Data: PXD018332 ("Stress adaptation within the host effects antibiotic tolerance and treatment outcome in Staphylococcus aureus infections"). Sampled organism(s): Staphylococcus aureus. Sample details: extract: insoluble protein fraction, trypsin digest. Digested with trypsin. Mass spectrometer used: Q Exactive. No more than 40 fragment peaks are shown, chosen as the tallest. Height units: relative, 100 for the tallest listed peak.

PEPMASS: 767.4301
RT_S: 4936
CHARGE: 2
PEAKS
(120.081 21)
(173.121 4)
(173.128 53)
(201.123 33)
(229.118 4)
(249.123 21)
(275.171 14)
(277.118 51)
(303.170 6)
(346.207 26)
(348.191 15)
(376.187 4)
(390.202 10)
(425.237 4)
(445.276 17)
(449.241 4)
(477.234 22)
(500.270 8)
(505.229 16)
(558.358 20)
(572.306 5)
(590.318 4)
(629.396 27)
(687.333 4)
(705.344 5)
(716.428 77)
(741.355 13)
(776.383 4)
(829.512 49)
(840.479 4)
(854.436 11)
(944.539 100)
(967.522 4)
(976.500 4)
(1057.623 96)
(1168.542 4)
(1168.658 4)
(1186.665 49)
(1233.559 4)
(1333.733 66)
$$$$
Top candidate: TVFELDLSALVAGAK
Estimated probability: 50%
Runners-up: TVFEIDLSALVAGAK 50%
The sequence fits with Ile and with Leu.
Observed mass: 1532.846 Da
What each peak is, taking the likeliest candidate: {"120.081": "imm. F", "173.128": "a2", "201.123": "b2", "229.118": "internal LD", "249.123": "internal FE-CO", "275.171": "y3", "277.118": "internal FE", "346.207": "y4", "348.191": "b3", "376.187": "internal VFE", "390.202": "internal FEL", "445.276": "y5", "449.241": "a4", "477.234": "b4", "505.229": "internal FELD", "558.358": "y6", "572.306": "b5-H2O", "590.318": "b5", "629.396": "y7", "687.333": "b6-H2O", "705.344": "b6", "716.428": "y8", "829.512": "y9", "944.539": "y10", "976.500": "b9", "1057.623": "y11", "1168.658": "y12-H2O", "1186.665": "y12", "1333.733": "y13"}